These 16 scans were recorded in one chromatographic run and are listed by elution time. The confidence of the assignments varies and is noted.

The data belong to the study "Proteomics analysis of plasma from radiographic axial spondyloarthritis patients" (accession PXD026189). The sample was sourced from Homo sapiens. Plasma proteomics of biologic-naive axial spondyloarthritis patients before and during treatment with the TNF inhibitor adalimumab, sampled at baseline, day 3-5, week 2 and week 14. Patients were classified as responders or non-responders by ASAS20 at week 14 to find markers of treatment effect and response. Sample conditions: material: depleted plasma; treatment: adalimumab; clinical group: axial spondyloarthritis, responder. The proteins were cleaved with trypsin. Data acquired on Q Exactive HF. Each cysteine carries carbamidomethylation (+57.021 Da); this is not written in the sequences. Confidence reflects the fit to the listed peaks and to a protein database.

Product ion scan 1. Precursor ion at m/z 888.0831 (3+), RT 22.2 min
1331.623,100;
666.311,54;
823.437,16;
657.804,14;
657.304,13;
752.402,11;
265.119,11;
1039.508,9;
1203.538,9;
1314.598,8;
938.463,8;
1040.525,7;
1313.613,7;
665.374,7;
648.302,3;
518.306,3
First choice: no reliable match
Measured neutral mass: 2661.227 Da

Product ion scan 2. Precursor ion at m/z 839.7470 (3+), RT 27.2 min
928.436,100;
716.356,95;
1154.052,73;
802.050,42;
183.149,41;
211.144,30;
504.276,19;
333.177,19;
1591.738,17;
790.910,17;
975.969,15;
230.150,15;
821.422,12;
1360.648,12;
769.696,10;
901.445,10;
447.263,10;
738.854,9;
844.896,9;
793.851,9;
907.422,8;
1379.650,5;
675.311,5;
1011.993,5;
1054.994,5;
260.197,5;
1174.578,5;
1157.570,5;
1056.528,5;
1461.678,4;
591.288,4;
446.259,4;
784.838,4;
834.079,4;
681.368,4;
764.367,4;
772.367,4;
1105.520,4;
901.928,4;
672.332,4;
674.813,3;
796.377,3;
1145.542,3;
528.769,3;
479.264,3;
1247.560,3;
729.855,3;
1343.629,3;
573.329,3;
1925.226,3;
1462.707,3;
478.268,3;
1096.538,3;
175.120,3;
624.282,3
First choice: MIDFAHVFPSNTIDEGYVYGLK isolated at M+1
Assignment confidence: 35%
Close rivals: n/a
Measured neutral mass: 2516.219 Da (M+1 peak)
Matched peaks: y2 260.20, y13^2+ 729.86, b7-H2O 796.38, y16^2+ 901.45, b10 1145.54, b12-NH3 1343.63, b12 1360.65

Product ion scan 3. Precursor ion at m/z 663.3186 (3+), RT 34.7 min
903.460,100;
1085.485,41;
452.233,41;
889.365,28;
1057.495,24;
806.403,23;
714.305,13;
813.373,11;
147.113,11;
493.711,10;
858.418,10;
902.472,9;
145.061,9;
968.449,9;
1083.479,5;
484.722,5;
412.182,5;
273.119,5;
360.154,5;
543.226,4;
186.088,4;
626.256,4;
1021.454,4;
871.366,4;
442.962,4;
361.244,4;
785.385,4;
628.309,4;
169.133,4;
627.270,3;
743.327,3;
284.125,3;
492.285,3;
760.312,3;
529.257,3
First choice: SGQSEDRQ(+0.98)PVPGQ(+0.98)QMTLK
Assignment confidence: 50%
Close rivals: SGQSEDRQ(+0.98)PVPGQQ(+0.98)MTLK - 50%
Positional isomers that this scan does not fully resolve.
Measured neutral mass: 1986.934 Da
Matched peaks under the best match: b2 145.06, y1 147.11, internal GQ 186.09, b3 273.12, internal PGQ(+0.98) 284.13, b4 360.15, y3 361.24, internal PGQ(+0.98)Q 412.18, y8^2+ 452.23, y4 492.29, b9^2+ 493.71, internal PGQ(+0.98)QM 543.23, y7 806.40, y15^2+ 858.42, b8 889.37, y8 903.46, a10 1057.50, b10 1085.49

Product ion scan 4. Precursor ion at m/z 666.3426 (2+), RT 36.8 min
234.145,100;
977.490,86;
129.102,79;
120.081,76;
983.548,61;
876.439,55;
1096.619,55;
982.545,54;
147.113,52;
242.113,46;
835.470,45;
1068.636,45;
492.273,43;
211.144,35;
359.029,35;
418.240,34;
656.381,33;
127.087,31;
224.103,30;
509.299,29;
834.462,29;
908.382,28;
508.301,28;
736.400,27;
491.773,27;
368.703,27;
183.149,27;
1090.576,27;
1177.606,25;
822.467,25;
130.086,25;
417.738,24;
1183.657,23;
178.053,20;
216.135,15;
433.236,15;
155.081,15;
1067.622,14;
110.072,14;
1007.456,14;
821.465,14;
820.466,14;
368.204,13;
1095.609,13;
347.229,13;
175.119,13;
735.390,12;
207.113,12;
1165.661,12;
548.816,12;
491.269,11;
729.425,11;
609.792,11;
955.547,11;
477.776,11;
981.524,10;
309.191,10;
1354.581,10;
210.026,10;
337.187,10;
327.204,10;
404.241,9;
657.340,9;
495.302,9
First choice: GPSLTSDLQAQSK
Assignment confidence: 99%
Close rivals: n/a
Precursor mass error: -1.7 ppm
Measured neutral mass: 1330.671 Da
Matched peaks: a2 127.09, y1-H2O 129.10, y1-NH3 130.09, y1 147.11, b2 155.08, y2-H2O 216.14, b3-H2O 224.10, y2 234.15, b3 242.11, b4-H2O 337.19, y4 433.24, parent-H2O^2+ 657.34, y8 876.44, y9 977.49, y10 1090.58, y11 1177.61

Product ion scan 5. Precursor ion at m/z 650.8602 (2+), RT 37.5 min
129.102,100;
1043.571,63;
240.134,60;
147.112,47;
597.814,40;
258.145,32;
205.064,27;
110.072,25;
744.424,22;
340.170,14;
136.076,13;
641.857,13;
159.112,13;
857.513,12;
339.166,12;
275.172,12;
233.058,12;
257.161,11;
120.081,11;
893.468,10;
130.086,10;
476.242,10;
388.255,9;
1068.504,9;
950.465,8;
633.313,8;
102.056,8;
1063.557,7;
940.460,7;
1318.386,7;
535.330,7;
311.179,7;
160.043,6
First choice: EKGEIQ(+0.98)NILQK
Assignment confidence: 70%
Close rivals: EKGEIQN(+0.98)ILQK - 30%
Positional isomers that this scan does not fully resolve.
Measured neutral mass: 1299.706 Da
Matched peaks under the best match: a1 102.06, y1-H2O 129.10, y1-NH3 130.09, y1 147.11, b2-H2O 240.13, y2-H2O 257.16, b2 258.15, y2 275.17, y3 388.26, parent-H2O^2+ 641.86, y6 744.42, y7 857.51, y9 1043.57

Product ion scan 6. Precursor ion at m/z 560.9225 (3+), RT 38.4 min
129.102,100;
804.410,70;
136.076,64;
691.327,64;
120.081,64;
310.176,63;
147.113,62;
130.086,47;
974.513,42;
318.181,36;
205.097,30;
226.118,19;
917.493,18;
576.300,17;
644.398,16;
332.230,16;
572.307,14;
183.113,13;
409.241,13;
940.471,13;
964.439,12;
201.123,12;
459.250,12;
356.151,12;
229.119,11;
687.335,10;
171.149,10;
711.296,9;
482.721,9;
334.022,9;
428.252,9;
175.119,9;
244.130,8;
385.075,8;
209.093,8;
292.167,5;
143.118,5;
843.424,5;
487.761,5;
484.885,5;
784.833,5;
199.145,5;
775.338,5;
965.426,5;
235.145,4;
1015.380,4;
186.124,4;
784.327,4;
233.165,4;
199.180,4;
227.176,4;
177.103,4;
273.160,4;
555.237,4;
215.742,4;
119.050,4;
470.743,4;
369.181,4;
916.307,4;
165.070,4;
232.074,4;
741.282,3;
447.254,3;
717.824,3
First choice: LDKACEPGVDYVYK with an aluminium ion in place of three protons (+23.958 Da); the site is not settled
Assignment confidence: 90%
Close rivals: n/a
Measured neutral mass: 1679.746 Da
Matched peaks: y1-H2O 129.10, y1-NH3 130.09, imm Y 136.08, y1 147.11, a2 201.12, b2 229.12, y2-H2O 292.17, y2 310.18, internal ACE(+23.96) 385.08, y3 409.24, b4 428.25, y8^2+ 470.74, y12^3+ 484.89, b10^2+ 555.24, y4 572.31, y5 687.34, y12-H2O^2+ 717.82, b6 741.28, y13-H2O^2+ 775.34, y13^2+ 784.33, y13^2+ 13C 784.83, y7 843.42, y8 940.47

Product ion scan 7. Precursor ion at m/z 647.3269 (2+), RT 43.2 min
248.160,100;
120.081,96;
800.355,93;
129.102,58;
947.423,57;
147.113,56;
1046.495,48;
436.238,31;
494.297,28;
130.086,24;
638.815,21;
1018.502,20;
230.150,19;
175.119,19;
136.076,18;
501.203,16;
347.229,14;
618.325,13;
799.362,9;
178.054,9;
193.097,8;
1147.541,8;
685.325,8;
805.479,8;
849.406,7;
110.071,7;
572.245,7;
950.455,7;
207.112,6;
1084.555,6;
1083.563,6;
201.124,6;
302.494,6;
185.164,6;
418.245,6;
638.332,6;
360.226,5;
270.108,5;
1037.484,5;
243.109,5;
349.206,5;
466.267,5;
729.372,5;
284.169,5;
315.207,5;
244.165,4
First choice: N(+0.98)RNN(+0.98)ALDFVTK
Assignment confidence: 45%
Close rivals: N(+0.98)RN(+0.98)NALDFVTK - 40%; NRN(+0.98)N(+0.98)ALDFVTK - 15%
Positional isomers that this scan does not fully resolve.
Measured neutral mass: 1292.639 Da
Matched peaks under the best match: imm F 120.08, y1-H2O 129.10, y1-NH3 130.09, y1 147.11, internal VT 201.12, y2-H2O 230.15, y2 248.16, y3 347.23, y4 494.30, b4 501.20, b5 572.25, parent-NH3^2+ 638.82, b6 685.33, b7 800.36, b8 947.42, a9 1018.50, b9 1046.50, b10 1147.54

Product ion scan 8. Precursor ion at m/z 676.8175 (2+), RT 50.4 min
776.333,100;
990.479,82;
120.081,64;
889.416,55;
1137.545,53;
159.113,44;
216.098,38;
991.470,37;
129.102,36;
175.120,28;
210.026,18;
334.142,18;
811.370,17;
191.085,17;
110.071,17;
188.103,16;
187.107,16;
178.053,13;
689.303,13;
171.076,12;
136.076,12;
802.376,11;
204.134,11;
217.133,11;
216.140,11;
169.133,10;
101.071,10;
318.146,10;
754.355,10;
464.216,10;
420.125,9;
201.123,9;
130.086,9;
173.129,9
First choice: NTFTLSCD(-18.01)GSLR
Assignment confidence: 55%
Close rivals: NTFTLSCDGS(-18.01)LR - 30%
Positional isomers that this scan does not fully resolve.
Measured neutral mass: 1351.620 Da
Matched peaks under the best match: imm F 120.08, internal LS-CO 173.13, y1 175.12, a2 188.10, internal LS 201.12, b2 216.10, b4 464.22, y6 689.30, y7 776.33, y8 889.42, y9 990.48, y10 1137.55

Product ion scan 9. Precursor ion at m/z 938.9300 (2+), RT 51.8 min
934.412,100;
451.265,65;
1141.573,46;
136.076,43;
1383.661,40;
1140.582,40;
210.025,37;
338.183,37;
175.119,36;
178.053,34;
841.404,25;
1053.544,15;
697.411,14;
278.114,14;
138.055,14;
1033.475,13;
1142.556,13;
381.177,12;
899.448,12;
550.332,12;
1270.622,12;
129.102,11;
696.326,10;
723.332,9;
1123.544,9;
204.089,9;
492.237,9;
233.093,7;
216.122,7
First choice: YNSQN(+0.98)QSNNQFVLYR isolated at M+1
Assignment confidence: 35%
Close rivals: YNSQ(+0.98)NQ(+0.98)SNNQFVLYR - 25%; YNSQ(+0.98)N(+0.98)QSNNQFVLYR - 25%
Measured neutral mass: 1875.845 Da (M+1 peak)
Matched peaks under the best match: imm Y 136.08, y1 175.12, b2 278.11, y2 338.18, y3 451.27, y4 550.33, y5 697.41, y8 1053.54, y9-NH3 1123.54, y9 1140.58, y11 1383.66

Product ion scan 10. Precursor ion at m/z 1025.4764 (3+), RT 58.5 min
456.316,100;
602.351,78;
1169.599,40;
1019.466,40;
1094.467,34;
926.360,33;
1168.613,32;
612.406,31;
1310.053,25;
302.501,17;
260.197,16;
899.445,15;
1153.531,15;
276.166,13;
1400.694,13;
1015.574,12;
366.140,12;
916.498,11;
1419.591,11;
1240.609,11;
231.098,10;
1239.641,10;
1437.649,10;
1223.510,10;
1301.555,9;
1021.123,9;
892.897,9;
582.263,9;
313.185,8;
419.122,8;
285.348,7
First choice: QALEEFQ(+0.98)KEVSSCHCAPCQGN(+0.98)GVPVLK
Assignment confidence: 25%
Close rivals: QALEEFQKEVSSCHCAPCQ(+0.98)GNGVPVLK isolated at M+1 - 25%
Measured neutral mass: 3073.407 Da
Matched peaks under the best match: y2 260.20, b3 313.19, y4 456.32, y6 612.41, y16^2+ 892.90, parent-H2O^3+ 1019.47, y11 1169.60, b21-NH3^2+ 1223.51, b23-NH3^2+ 1301.56, b23^2+ 1310.05

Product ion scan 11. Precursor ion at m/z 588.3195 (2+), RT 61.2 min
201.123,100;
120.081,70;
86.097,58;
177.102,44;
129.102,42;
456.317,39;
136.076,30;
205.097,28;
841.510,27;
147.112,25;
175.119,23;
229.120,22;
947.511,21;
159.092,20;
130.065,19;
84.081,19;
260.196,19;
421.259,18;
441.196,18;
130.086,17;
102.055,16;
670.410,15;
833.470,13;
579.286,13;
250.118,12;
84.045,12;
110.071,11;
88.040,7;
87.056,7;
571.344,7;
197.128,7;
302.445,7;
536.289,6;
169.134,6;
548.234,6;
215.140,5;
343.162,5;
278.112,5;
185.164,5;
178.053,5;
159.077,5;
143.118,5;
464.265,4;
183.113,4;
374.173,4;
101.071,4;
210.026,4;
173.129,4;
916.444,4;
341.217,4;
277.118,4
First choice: DINYVN(+0.98)PVIK
Assignment confidence: 99%
Close rivals: n/a
Precursor mass error: +0.9 ppm
Measured neutral mass: 1174.624 Da
Matched peaks: imm K-NH3 84.08, imm L/I 86.10, imm N 87.06, a1 88.04, y1-H2O 129.10, y1-NH3 130.09, imm Y 136.08, y1 147.11, internal PV-CO 169.13, internal PV 197.13, a2 201.12, b2 229.12, internal NY-CO 250.12, y2 260.20, internal NY 278.11, b3 343.16, y4 456.32, y5 571.34, y6 670.41, y7 833.47, b8 916.44, y8 947.51

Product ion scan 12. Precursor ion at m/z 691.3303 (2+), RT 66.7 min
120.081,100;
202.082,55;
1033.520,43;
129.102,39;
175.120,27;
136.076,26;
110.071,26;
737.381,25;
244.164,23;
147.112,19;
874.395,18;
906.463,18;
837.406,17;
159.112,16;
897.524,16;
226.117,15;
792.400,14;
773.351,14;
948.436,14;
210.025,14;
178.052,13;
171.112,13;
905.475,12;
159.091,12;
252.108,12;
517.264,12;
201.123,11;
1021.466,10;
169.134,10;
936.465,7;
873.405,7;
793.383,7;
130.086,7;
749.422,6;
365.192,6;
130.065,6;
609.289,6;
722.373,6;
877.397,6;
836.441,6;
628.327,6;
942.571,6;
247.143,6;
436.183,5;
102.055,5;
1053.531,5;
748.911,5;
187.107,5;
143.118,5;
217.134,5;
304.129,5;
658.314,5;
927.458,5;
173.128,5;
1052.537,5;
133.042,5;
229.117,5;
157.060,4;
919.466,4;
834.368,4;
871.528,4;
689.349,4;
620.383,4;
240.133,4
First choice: SNFPVDLSDYPK
Assignment confidence: 90%
Close rivals: n/a
Precursor mass error: -7.3 ppm
Measured neutral mass: 1380.646 Da
Matched peaks: imm F 120.08, y1-H2O 129.10, y1-NH3 130.09, imm Y 136.08, y1 147.11, b2 202.08, y2 244.16, y9^2+ 517.26, y5 609.29, y6 722.37, y7 837.41, y8 936.47, y9 1033.52

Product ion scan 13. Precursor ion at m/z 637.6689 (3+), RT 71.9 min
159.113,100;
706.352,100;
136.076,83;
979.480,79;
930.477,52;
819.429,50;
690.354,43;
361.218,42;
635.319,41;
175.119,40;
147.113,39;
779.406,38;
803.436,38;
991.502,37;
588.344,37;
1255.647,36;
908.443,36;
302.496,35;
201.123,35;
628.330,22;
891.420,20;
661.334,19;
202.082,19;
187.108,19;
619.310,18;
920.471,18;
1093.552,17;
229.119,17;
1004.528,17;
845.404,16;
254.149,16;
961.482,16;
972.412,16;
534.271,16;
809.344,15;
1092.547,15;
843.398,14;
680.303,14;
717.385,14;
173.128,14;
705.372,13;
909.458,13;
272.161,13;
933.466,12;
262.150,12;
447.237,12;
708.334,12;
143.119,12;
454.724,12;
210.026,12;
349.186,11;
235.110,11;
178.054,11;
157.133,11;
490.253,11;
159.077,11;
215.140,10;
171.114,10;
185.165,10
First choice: QHVVSVEEALLATGQW(+15.99)K
Assignment confidence: 90%
Close rivals: n/a
Precursor mass error: -2.6 ppm
Measured neutral mass: 1909.985 Da
Matched peaks: y1 147.11, y2 349.19, b4-NH3 447.24, b8^2+ 454.72, b9^2+ 490.25, y4 534.27, y5 635.32, y6 706.35, b7 779.41, y7 819.43, b8-NH3 891.42, b8 908.44, b9-H2O 961.48, b9 979.48

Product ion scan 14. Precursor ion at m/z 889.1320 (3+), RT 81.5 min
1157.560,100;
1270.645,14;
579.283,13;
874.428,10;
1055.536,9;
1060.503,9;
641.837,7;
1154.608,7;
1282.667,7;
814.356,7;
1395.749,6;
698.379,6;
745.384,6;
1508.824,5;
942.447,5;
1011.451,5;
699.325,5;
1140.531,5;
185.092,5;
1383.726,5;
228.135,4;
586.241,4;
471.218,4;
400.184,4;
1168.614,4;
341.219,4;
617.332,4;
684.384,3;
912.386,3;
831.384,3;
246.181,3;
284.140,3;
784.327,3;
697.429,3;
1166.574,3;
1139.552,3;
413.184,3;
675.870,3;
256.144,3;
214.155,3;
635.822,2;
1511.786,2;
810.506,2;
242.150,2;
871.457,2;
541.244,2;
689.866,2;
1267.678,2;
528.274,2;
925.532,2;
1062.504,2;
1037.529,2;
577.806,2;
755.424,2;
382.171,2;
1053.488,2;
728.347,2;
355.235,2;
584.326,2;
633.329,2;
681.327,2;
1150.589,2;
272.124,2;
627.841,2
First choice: SPSQADIN(+0.98)KIVQILPWEQNEQVK
Assignment confidence: 98%
Close rivals: n/a
Precursor mass error: -0.6 ppm
Measured neutral mass: 2664.374 Da
Matched peaks: b2 185.09, internal QI-CO 214.16, internal VQ 228.14, internal QI 242.15, y2 246.18, internal PW-CO 256.14, b3 272.12, internal PW 284.14, internal IVQ 341.22, internal QIL 355.24, b4-H2O 382.17, b4 400.18, internal PWE 413.18, b5 471.22, b10^2+ 528.27, internal PWEQ 541.24, b11^2+ 577.81, y9^2+ 579.28, b6 586.24, y5 617.33, b12-NH3^2+ 633.33, y10^2+ 635.82, b12^2+ 641.84, b7-H2O 681.33, b13-NH3^2+ 689.87, b13^2+ 698.38, b7 699.33, y6-NH3 728.35, y6 745.38, internal PWEQNE 784.33, b8 814.36, y7 874.43, b9 942.45, b10-H2O 1037.53, b10 1055.54, y8 1060.50, y9-H2O 1139.55, y9-NH3 1140.53, b11 1154.61, y9 1157.56, y10 1270.65, b12 1282.67, y11 1383.73, b13 1395.75, b14 1508.82, y12 1511.79

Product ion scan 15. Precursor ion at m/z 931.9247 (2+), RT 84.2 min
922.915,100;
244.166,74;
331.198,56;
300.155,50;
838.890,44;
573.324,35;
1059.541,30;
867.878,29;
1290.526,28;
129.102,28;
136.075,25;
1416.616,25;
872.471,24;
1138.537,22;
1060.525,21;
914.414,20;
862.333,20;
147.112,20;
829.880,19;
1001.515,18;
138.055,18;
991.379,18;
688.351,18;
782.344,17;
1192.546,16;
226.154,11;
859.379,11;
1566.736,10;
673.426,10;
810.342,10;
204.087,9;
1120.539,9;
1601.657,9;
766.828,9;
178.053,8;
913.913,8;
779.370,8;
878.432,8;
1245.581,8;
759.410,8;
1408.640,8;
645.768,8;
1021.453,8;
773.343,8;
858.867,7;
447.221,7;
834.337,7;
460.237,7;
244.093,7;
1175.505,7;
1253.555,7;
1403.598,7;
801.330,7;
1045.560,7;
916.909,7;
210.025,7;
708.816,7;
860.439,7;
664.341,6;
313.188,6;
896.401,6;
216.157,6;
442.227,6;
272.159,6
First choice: ADLFYDVEALDLESPK and a calcium ion in place of two protons (+37.947 Da), position not fixed by the fragments
Assignment confidence: 90%
Close rivals: n/a
Measured neutral mass: 1861.835 Da
Matched peaks: y1-H2O 129.10, imm Y 136.08, y1 147.11, y2-H2O 226.15, y2 244.17, a3 272.16, b3 300.16, y3-H2O 313.19, y3 331.20, y4-H2O 442.23, b4 447.22, y4 460.24, y5 573.32, y6 688.35, y12^2+ 708.82, y13-H2O^2+ 773.34, y13^2+ 782.34, y14-H2O^2+ 829.88, a7 834.34, y14^2+ 838.89, b7 862.33, y8 872.47, y15^2+ 896.40, parent-H2O^2+ 922.92, b8 991.38, y9 1001.52, b10 1175.51, y11 1253.56, b11 1290.53, b12 1403.60, y12 1416.62, b14-H2O 1601.66

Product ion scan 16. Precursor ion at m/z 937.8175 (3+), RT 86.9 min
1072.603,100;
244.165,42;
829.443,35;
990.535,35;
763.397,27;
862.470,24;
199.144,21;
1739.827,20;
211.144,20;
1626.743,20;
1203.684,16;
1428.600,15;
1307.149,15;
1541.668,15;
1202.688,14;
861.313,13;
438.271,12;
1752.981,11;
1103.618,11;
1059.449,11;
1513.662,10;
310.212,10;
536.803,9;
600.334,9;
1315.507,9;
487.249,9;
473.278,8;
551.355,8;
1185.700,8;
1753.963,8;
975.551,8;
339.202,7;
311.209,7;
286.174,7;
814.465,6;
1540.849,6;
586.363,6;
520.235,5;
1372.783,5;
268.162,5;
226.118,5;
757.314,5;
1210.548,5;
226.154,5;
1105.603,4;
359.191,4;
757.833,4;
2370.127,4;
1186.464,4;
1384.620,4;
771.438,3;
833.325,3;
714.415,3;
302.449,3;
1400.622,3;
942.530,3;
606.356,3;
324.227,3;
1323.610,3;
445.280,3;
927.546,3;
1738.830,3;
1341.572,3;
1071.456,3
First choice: VVSMDENFHPLN(+0.98)ELIPLVYIQDPK
Assignment confidence: 95%
Close rivals: n/a
Precursor mass error: +3.8 ppm
Measured neutral mass: 2810.431 Da
Matched peaks: b2 199.14, internal PL 211.14, y2-H2O 226.15, y2 244.17, b3-H2O 268.16, b3 286.17, internal PLV 310.21, internal LIP 324.23, y3 359.19, internal PLVY 473.28, y4 487.25, y9^2+ 536.80, internal PLVYI 586.36, y5 600.33, y12^2+ 714.42, b7-H2O 757.31, y6 763.40, y7 862.47, y8 975.55, b9 1059.45, y9 1072.60, y22^2+ 1307.15, b12 1384.62, b13 1513.66, b14 1626.74, b15 1739.83, y15 1752.98